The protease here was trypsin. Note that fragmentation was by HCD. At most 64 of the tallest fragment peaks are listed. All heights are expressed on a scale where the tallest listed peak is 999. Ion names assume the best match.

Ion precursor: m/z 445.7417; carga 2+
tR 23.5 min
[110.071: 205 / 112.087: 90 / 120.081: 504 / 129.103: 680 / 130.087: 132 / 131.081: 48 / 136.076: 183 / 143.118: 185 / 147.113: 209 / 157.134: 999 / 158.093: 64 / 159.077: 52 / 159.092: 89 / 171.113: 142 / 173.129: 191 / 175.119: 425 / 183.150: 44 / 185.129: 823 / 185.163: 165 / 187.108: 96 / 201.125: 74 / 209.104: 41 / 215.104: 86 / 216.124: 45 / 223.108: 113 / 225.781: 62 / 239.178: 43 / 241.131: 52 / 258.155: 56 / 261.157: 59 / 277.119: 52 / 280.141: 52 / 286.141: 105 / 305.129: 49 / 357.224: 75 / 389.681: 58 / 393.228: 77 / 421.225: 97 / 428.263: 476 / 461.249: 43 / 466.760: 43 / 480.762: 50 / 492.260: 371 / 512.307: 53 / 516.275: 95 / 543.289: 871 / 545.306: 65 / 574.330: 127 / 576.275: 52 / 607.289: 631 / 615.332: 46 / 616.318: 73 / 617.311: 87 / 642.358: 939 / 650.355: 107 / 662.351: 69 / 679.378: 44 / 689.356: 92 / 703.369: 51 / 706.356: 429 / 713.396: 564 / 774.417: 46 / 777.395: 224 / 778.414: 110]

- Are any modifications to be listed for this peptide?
  Yes, the peptide has oxidation on M7.

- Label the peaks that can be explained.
  * 175.119 = y1 +R
* 421.225 = y3 +VM(+15.99)
* 492.260 = y4 +A
* 607.289 = y5 +D
* 706.356 = y6 +V
* 777.395 = y7 +A
* 185.129 = b2 +LA
* 158.093 = y1-NH3
* 258.155 = y2-CH4SO
* 305.129 = y2-NH3
* 357.224 = y3-CH4SO
* 428.263 = y4-CH4SO
* 543.289 = y5-CH4SO
* 642.358 = y6-CH4SO
* 713.396 = y7-CH4SO
* 157.134 = a2
* 286.141 = internal AVD
* 112.087 = immonium R-NH3

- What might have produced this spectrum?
  LAVDAVM(+15.99)R (prob. 0.99)

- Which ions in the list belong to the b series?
  b2.

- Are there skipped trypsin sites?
  None were missed.

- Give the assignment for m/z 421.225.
  For m/z 421.225, the assignment is y3: the last 3 residues (VMR), charge 1+.

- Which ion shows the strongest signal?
  The signal at m/z 157.134 is annotated a2: the first 2 residues (LA), charge 1+, minus CO.